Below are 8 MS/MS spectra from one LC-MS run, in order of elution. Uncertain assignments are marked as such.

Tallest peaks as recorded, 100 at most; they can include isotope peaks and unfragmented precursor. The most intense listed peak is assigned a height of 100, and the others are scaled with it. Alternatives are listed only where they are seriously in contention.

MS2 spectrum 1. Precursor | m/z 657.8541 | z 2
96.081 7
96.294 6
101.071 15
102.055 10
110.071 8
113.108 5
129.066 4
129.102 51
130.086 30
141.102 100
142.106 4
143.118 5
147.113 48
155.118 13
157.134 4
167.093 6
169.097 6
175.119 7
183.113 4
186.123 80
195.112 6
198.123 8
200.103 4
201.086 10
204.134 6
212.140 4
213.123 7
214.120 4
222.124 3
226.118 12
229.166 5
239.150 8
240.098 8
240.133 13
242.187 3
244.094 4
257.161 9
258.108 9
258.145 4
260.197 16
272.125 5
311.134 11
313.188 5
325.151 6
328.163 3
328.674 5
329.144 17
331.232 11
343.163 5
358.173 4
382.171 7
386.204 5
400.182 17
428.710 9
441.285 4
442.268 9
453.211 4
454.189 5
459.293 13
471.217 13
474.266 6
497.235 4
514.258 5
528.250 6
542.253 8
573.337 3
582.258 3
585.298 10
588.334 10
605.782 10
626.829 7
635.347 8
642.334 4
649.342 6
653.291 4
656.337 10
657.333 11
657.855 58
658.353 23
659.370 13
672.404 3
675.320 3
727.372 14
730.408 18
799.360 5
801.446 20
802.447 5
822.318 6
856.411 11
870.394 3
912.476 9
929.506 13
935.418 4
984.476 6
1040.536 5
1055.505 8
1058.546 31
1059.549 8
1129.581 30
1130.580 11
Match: (+57.02)-KAEQAAAEQALK
Estimated probability: 80%
Alternatives: K(+57.02)AEQAAAEQALK, 5%
Interpreted peaks for the leading candidate:
| m/z | ion |
|---|---|
| 101.071 | Imm-Q |
| 102.055 | Imm-E |
| 129.102 | y1-H2O |
| 130.086 | y1-NH3 |
| 147.113 | y1 |
| 186.123 | b1 |
| 200.103 | QA internal |
| 201.086 | AE internal |
| 214.120 | AAA internal |
| 229.166 | a2 |
| 239.150 | b2-H2O |
| 240.098 | EQ-H2O internal |
| 240.133 | b2-NH3 |
| 242.187 | y2-H2O |
| 257.161 | b2 |
| 258.108 | EQ internal |
| 260.197 | y2 |
| 272.125 | AAE internal |
| 311.134 | AEQ-H2O internal |
| 313.188 | QAL internal |
| 328.674 | b6^2+ |
| 329.144 | AEQ internal |
| 331.232 | y3 |
| 343.163 | AAAE internal |
| 386.204 | b3 |
| 400.182 | AEQA internal |
| 428.710 | b8^2+ |
| 441.285 | y4-H2O |
| 442.268 | y4-NH3 |
| 459.293 | y4 |
| 497.235 | b4-NH3 |
| 514.258 | b4 |
| 585.298 | b5 |
| 588.334 | y5 |
| 649.342 | parent-NH3^2+ |
| 657.855 | parent^2+ |
| 658.353 | parent^2+ M+1 |
| 727.372 | b7 |
| 730.408 | y7 |
| 801.446 | y8 |
| 802.447 | y8 M+1 |
| 856.411 | b8 |
| 912.476 | y9-NH3 |
| 929.506 | y9 |
| 984.476 | b9 |
| 1040.536 | y10-H2O |
| 1055.505 | b10 |
| 1058.546 | y10 |
| 1059.549 | y10 M+1 |
| 1129.581 | y11 |
| 1130.580 | y11 M+1 |

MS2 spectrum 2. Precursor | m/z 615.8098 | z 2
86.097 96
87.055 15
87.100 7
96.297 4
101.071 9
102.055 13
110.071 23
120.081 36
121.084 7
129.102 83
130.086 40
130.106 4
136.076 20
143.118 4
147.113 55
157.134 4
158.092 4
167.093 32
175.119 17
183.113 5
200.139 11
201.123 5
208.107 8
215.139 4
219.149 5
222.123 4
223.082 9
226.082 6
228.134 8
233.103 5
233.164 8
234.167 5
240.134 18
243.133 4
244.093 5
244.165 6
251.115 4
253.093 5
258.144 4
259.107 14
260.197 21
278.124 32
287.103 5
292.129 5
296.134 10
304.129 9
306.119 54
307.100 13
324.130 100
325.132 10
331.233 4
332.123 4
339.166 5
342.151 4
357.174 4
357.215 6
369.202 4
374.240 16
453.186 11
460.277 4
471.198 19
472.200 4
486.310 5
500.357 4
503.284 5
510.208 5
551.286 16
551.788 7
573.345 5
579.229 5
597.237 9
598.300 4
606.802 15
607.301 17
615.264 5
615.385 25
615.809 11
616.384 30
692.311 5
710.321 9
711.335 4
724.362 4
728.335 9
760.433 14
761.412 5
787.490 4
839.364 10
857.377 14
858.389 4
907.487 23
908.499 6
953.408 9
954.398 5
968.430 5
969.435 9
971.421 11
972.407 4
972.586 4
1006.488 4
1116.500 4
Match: EH(+57.02)FGSLENLK
Estimated probability: 70%
Alternatives: (+57.02)-EHFGSLENLK, 5%
Interpreted peaks for the leading candidate:
| m/z | ion |
|---|---|
| 86.097 | Imm-L/I |
| 87.055 | Imm-N |
| 87.100 | Imm-L/I M+1 |
| 102.055 | a1 |
| 110.071 | Imm-H |
| 120.081 | Imm-F |
| 121.084 | Imm-F M+1 |
| 129.102 | y1-H2O |
| 130.086 | y1-NH3 |
| 130.106 | y1-H2O M+1 |
| 147.113 | y1 |
| 183.113 | SL-H2O internal |
| 200.139 | NL-CO internal |
| 201.123 | SL internal |
| 215.139 | LE-CO internal |
| 226.082 | EN-H2O internal |
| 228.134 | NL internal |
| 240.134 | GSL-H2O internal |
| 243.133 | LE internal |
| 244.093 | EN internal |
| 258.144 | GSL internal |
| 260.197 | y2 |
| 292.129 | FGS internal |
| 296.134 | a2 |
| 306.119 | b2-H2O |
| 324.130 | b2 |
| 325.132 | b2 M+1 |
| 339.166 | LEN-H2O internal |
| 357.174 | LEN internal |
| 357.215 | y3-NH3 |
| 374.240 | y3 |
| 453.186 | b3-H2O |
| 471.198 | b3 |
| 472.200 | b3 M+1 |
| 503.284 | y4 |
| 510.208 | b4-H2O |
| 551.286 | y9^2+ |
| 551.788 | y9^2+ M+1 |
| 597.237 | b5-H2O |
| 606.802 | parent-H2O^2+ |
| 607.301 | parent-NH3^2+ |
| 615.809 | parent^2+ |
| 710.321 | b6-H2O |
| 728.335 | b6 |
| 839.364 | b7-H2O |
| 857.377 | b7 |
| 907.487 | y8 |
| 953.408 | b8-H2O |
| 954.398 | b8-NH3 |
| 971.421 | b8 |

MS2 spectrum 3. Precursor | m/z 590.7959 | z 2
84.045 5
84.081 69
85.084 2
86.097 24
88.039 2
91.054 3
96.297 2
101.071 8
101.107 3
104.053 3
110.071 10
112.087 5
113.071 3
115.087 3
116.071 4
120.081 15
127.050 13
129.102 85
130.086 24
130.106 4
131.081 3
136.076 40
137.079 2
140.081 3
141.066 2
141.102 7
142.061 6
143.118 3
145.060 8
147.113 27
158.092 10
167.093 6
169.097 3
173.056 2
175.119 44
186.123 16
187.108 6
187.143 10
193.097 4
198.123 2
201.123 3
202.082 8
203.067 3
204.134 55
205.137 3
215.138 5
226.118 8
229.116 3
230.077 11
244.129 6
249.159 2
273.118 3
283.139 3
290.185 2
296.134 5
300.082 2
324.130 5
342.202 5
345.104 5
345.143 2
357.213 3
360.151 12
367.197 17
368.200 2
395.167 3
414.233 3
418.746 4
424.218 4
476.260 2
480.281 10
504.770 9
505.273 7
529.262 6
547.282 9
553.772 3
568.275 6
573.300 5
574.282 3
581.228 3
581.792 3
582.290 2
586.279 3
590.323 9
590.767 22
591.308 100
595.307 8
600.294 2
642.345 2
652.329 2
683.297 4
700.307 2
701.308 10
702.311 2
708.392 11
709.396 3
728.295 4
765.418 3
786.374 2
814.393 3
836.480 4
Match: no reliable match

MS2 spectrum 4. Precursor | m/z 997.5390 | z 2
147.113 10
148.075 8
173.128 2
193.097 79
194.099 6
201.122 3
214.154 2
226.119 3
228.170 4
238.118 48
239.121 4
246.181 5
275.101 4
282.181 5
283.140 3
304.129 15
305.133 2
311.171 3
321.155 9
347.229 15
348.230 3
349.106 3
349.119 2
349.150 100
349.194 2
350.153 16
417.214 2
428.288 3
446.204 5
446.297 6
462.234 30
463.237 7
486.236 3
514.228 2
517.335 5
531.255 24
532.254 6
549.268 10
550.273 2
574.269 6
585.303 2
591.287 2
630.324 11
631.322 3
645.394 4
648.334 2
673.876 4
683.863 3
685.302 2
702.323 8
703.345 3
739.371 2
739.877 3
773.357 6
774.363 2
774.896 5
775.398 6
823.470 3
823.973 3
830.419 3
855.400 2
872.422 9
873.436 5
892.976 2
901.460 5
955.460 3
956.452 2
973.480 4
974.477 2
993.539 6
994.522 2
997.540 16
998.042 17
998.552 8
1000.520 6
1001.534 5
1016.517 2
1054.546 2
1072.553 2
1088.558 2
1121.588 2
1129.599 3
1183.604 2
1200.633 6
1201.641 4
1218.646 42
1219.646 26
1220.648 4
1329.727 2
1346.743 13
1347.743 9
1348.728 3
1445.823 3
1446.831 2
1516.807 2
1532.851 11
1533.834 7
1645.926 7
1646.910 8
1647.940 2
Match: (+57.02)-YQISVKPQGYQQAVTVK
Estimated probability: 75%
Interpreted peaks:
| m/z | ion |
|---|---|
| 147.113 | y1 |
| 173.128 | IS-CO internal |
| 193.097 | a1 |
| 194.099 | a1 M+1 |
| 201.122 | IS internal |
| 226.119 | PQ internal |
| 228.170 | y2-H2O |
| 246.181 | y2 |
| 283.140 | PQG internal |
| 321.155 | a2 |
| 347.229 | y3 |
| 348.230 | y3 M+1 |
| 349.150 | b2 |
| 350.153 | b2 M+1 |
| 428.288 | y4-H2O |
| 446.204 | PQGY internal |
| 446.297 | y4 |
| 462.234 | b3 |
| 463.237 | b3 M+1 |
| 517.335 | y5 |
| 531.255 | b4-H2O |
| 532.254 | b4-H2O M+1 |
| 549.268 | b4 |
| 550.273 | b4 M+1 |
| 630.324 | b5-H2O |
| 631.322 | b5-H2O M+1 |
| 645.394 | y6 |
| 648.334 | b5 |
| 673.876 | y12^2+ |
| 702.323 | PQGYQQ internal |
| 739.371 | b12^2+ |
| 739.877 | b12^2+ M+1 |
| 774.896 | b13^2+ |
| 775.398 | b13^2+ M+1 |
| 823.470 | y15^2+ |
| 823.973 | y15^2+ M+1 |
| 993.539 | y9 |
| 997.540 | parent^2+ |
| 998.042 | parent^2+ M+1 |
| 998.552 | parent^2+ M+2 |
| 1121.588 | y10 |
| 1200.633 | y11-H2O |
| 1201.641 | y11-H2O M+1 |
| 1218.646 | y11 |
| 1219.646 | y11 M+1 |
| 1220.648 | y11 M+2 |
| 1329.727 | y12-NH3 |
| 1346.743 | y12 |
| 1347.743 | y12 M+1 |
| 1445.823 | y13 |
| 1446.831 | y13 M+1 |
| 1532.851 | y14 |
| 1645.926 | y15 |

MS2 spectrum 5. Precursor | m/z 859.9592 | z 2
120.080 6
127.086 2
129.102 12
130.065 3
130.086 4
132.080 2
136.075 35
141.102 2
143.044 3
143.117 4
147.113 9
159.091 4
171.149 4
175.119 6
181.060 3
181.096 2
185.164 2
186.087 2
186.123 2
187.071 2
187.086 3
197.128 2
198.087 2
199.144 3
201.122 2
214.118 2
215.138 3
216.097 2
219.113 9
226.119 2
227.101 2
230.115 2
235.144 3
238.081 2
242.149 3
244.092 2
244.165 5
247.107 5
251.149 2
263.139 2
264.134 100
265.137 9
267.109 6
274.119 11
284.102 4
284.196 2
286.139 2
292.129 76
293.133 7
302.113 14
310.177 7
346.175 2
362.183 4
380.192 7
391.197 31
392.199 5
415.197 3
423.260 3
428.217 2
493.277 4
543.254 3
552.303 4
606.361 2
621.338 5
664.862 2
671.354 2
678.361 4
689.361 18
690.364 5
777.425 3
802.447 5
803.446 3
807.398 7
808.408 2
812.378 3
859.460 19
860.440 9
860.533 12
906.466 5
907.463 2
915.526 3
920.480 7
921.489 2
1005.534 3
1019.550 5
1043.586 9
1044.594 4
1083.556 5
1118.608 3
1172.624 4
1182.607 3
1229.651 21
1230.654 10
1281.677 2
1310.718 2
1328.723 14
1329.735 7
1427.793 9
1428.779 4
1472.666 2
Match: (+57.02)-AYVVGEGALIHELYK
Estimated probability: 70%
Interpreted peaks:
| m/z | ion |
|---|---|
| 129.102 | y1-H2O |
| 130.086 | y1-NH3 |
| 136.075 | Imm-Y |
| 147.113 | y1 |
| 171.149 | VV-CO internal |
| 187.071 | GE internal |
| 199.144 | VV internal |
| 235.144 | YV-CO internal |
| 242.149 | GAL internal |
| 244.092 | GEG internal |
| 251.149 | IH internal |
| 263.139 | YV internal |
| 264.134 | a2 |
| 265.137 | a2 M+1 |
| 267.109 | HE internal |
| 274.119 | b2-H2O |
| 286.139 | VGE internal |
| 292.129 | b2 |
| 293.133 | b2 M+1 |
| 310.177 | y2 |
| 362.183 | IHE-H2O internal |
| 380.192 | IHE internal |
| 391.197 | b3 |
| 392.199 | b3 M+1 |
| 423.260 | y3 |
| 493.277 | LIHE internal |
| 543.254 | HELY internal |
| 552.303 | y4 |
| 664.862 | y12^2+ |
| 671.354 | y5-H2O |
| 689.361 | y5 |
| 690.364 | y5 M+1 |
| 802.447 | y6 |
| 803.446 | y6 M+1 |
| 915.526 | y7 |
| 1043.586 | y9 |
| 1044.594 | y9 M+1 |
| 1172.624 | y10 |
| 1229.651 | y11 |
| 1230.654 | y11 M+1 |
| 1310.718 | y12-H2O |
| 1328.723 | y12 |
| 1329.735 | y12 M+1 |
| 1427.793 | y13 |

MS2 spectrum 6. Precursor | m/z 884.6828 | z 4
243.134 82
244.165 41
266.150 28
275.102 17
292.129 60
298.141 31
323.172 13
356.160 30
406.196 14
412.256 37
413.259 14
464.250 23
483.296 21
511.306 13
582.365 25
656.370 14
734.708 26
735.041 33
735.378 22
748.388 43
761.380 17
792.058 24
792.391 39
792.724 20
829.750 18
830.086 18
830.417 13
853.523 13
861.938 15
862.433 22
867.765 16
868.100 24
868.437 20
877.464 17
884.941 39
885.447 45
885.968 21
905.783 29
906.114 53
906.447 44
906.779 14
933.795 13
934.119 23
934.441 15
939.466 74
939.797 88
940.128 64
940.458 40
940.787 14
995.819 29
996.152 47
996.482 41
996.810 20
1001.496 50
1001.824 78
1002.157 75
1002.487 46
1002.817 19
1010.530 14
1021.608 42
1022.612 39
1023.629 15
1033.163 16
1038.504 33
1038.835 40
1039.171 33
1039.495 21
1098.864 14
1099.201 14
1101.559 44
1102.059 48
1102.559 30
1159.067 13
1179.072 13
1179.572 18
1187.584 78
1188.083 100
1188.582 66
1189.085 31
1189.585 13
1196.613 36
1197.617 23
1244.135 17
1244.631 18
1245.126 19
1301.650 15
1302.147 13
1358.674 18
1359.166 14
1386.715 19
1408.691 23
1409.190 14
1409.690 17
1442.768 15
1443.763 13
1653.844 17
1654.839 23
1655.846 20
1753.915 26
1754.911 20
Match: LEYQWTNNIGDAH(+57.02)TIGTRPDNGMLSLGVSYR
Estimated probability: 70%
Interpreted peaks:
| m/z | ion |
|---|---|
| 243.134 | b2 |
| 406.196 | b3 |
| 734.708 | y20^3+ |
| 735.041 | y20^3+ M+1 |
| 735.378 | y20^3+ M+2 |
| 792.058 | y22^3+ |
| 792.391 | y22^3+ M+1 |
| 792.724 | y22^3+ M+2 |
| 829.750 | y23^3+ |
| 830.086 | y23^3+ M+1 |
| 830.417 | y23^3+ M+2 |
| 861.938 | y16^2+ |
| 862.433 | y16^2+ M+1 |
| 867.765 | y24^3+ |
| 868.100 | y24^3+ M+1 |
| 868.437 | y24^3+ M+2 |
| 877.464 | y8-NH3 |
| 905.783 | y25^3+ |
| 906.114 | y25^3+ M+1 |
| 906.447 | y25^3+ M+2 |
| 906.779 | y25^3+ M+3 |
| 939.466 | y26^3+ |
| 939.797 | y26^3+ M+1 |
| 940.128 | y26^3+ M+2 |
| 940.458 | y26^3+ M+3 |
| 1001.496 | y27^3+ |
| 1001.824 | y27^3+ M+1 |
| 1002.157 | y27^3+ M+2 |
| 1002.487 | y27^3+ M+3 |
| 1101.559 | y20^2+ |
| 1102.059 | y20^2+ M+1 |
| 1102.559 | y20^2+ M+2 |
| 1159.067 | y21^2+ |
| 1187.584 | y22^2+ |
| 1188.083 | y22^2+ M+1 |
| 1188.582 | y22^2+ M+2 |
| 1189.085 | y22^2+ M+3 |
| 1196.613 | y11 |
| 1197.617 | y11 M+1 |
| 1244.135 | y23^2+ |
| 1244.631 | y23^2+ M+1 |
| 1245.126 | y23^2+ M+2 |
| 1408.691 | y13 |
| 1409.690 | y13 M+1 |

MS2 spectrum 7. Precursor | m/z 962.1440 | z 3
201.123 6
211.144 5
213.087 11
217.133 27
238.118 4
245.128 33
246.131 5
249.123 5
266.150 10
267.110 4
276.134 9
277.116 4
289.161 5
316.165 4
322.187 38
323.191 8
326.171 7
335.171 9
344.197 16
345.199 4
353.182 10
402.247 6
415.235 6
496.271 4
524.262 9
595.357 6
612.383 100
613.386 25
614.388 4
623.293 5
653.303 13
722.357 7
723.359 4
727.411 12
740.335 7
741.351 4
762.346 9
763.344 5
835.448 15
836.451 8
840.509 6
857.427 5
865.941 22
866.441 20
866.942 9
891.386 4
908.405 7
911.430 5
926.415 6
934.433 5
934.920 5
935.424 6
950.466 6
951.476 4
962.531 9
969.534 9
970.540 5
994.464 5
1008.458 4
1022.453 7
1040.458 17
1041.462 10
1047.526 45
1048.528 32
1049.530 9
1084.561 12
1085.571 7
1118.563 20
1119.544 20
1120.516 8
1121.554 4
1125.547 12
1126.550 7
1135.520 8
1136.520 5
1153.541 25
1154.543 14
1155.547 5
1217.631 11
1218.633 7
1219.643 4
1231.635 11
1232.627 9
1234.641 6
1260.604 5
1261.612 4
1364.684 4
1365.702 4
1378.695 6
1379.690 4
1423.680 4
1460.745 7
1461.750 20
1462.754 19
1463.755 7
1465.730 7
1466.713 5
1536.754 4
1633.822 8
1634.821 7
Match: SLWHESWGGLPPASFFDELDPILNR as its M+1 isotope
Estimated probability: 99%
Mods: none
Interpreted peaks:
| m/z | ion |
|---|---|
| 201.123 | b2 |
| 266.150 | PPA internal |
| 289.161 | y2 |
| 326.171 | LDP internal |
| 353.182 | PPAS internal |
| 402.247 | y3 |
| 524.262 | b4 |
| 595.357 | y5-NH3 |
| 612.383 | y5 |
| 613.386 | y5 M+1 |
| 614.388 | y5 M+2 |
| 653.303 | b5 |
| 727.411 | y6 |
| 740.335 | b6 |
| 857.427 | y15-NH3^2+ |
| 865.941 | y15^2+ |
| 866.441 | y15^2+ M+1 |
| 866.942 | y15^2+ M+2 |
| 908.405 | b7-H2O |
| 926.415 | b7 |
| 969.534 | y8 |
| 970.540 | y8 M+1 |
| 1040.458 | b9 |
| 1041.462 | b9 M+1 |
| 1084.561 | y9 |
| 1085.571 | y9 M+1 |
| 1125.547 | a10 |
| 1126.550 | a10 M+1 |
| 1153.541 | b10 |
| 1154.543 | b10 M+1 |
| 1155.547 | b10 M+2 |
| 1231.635 | y10 |
| 1378.695 | y11 |
| 1379.690 | y11 M+1 |
| 1465.730 | y12 |
| 1633.822 | y14 |
| 1634.821 | y14 M+1 |

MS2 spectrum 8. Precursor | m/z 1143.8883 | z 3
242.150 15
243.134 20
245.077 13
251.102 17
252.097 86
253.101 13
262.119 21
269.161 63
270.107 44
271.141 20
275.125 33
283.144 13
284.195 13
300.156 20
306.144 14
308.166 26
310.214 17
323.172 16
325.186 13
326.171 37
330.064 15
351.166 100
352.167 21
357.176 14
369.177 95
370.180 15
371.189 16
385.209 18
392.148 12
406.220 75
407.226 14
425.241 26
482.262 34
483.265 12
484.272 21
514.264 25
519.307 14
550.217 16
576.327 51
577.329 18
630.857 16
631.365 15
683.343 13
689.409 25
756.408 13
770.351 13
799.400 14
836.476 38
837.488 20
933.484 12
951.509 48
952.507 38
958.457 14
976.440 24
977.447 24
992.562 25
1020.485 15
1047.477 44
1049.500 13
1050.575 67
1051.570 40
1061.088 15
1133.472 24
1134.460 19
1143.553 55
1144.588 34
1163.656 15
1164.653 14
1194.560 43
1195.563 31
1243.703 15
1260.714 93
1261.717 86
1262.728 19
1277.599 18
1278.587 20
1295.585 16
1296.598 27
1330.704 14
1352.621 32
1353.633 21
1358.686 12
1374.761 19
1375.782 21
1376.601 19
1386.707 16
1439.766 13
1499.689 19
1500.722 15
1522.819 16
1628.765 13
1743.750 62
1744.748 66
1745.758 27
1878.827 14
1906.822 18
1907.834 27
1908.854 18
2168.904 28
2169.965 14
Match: (+42.01)-QTVIEGGNHAFTGFEDYFNPIVDFLGLHHL
Estimated probability: 85%
Mods: acetylation on the N-terminus
Precursor error: -1.0 ppm
Interpreted peaks:
| m/z | ion |
|---|---|
| 269.161 | y2 |
| 284.195 | LGL internal |
| 300.156 | IEG internal |
| 306.144 | FTG internal |
| 310.214 | PIV internal |
| 325.186 | NPI internal |
| 357.176 | IEGG internal |
| 371.189 | b3 |
| 392.148 | FED internal |
| 406.220 | y3 |
| 407.226 | y3 M+1 |
| 425.241 | PIVD internal |
| 484.272 | b4 |
| 519.307 | y4 |
| 576.327 | y5 |
| 577.329 | y5 M+1 |
| 630.857 | y11^2+ |
| 689.409 | y6 |
| 836.476 | y7 |
| 933.484 | y8-H2O |
| 951.509 | y8 |
| 952.507 | y8 M+1 |
| 1049.500 | b10 |
| 1050.575 | y9 |
| 1051.570 | y9 M+1 |
| 1163.656 | y10 |
| 1164.653 | y10 M+1 |
| 1260.714 | y11 |
| 1261.717 | y11 M+1 |
| 1262.728 | y11 M+2 |
| 1374.761 | y12 |
| 2169.965 | b19 |

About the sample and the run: The sample comes from Escherichia coli. Digested with trypsin. How were the spectra acquired? On Q Exactive, using HCD.